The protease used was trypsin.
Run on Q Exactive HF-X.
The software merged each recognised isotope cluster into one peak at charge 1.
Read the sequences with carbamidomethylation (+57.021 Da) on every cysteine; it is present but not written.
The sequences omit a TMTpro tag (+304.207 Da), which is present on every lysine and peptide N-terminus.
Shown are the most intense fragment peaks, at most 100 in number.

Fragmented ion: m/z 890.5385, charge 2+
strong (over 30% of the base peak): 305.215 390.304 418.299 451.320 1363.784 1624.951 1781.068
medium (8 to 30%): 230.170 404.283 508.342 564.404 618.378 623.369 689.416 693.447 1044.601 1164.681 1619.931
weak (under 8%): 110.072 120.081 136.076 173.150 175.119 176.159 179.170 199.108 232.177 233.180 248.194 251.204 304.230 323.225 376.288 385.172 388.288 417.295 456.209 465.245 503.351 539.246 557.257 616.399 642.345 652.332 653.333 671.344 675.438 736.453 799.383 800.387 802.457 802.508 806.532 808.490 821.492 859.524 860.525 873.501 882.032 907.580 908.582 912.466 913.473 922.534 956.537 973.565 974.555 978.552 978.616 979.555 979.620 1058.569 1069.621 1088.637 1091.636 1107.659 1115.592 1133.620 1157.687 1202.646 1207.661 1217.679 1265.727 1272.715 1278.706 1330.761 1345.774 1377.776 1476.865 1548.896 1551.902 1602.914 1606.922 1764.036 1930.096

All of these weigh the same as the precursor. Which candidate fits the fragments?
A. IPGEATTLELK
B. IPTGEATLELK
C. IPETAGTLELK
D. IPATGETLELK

B
Matched b and y ions by option: 9 for A, 14 for B, 9 for C and 9 for D.

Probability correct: 99%
Interpreted peaks:
305.22	whole tag
385.17	int(PTGE)
390.30	a1+
418.30	b1+
451.32	y1+
456.21	int(PTGEA)
557.26	int(PTGEAT)
564.40	y2+
616.40	b3+
675.44	y3-H2O+
693.45	y3+
802.46	b5+
806.53	y4+
873.50	b6+
882.03	parent-NH3++
907.58	y5+
956.54	b7-H2O+
974.56	b7+
978.62	y6+
1069.62	b8-H2O+
1107.66	y7+
1164.68	y8+
1265.73	y9+